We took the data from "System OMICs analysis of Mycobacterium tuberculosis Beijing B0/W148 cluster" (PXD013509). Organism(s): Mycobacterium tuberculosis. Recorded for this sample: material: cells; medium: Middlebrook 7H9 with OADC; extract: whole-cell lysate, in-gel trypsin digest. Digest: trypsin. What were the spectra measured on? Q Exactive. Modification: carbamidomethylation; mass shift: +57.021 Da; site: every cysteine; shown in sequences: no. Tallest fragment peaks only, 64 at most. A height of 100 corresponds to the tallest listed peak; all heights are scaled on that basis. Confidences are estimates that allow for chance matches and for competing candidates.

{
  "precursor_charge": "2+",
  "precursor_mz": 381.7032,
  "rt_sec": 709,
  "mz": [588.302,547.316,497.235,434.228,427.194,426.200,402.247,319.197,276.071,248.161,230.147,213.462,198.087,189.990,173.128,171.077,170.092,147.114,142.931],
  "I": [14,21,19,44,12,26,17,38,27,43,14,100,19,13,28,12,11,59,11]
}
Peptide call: QSLDATK [0.99]
PTMs: none
Monoisotopic mass: 761.3919 Da
Mass error: -0.1 ppm
Explained intensity: 56%
Cleavages seen: 5 of 6
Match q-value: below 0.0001
Source protein: Putative phthiocerol dimycocerosate transporter LppX (lppX, P9WK65)
Position in protein: 56-62
Order not shown by the fragments: Q1-S2
Fragment annotation: 147.114 y1, 198.087 b2-H2O, 230.147 y2-H2O, 248.161 y2, 319.197 y3, 426.200 b4-H2O, 427.194 b4-NH3, 434.228 y4, 497.235 b5-H2O, 547.316 y5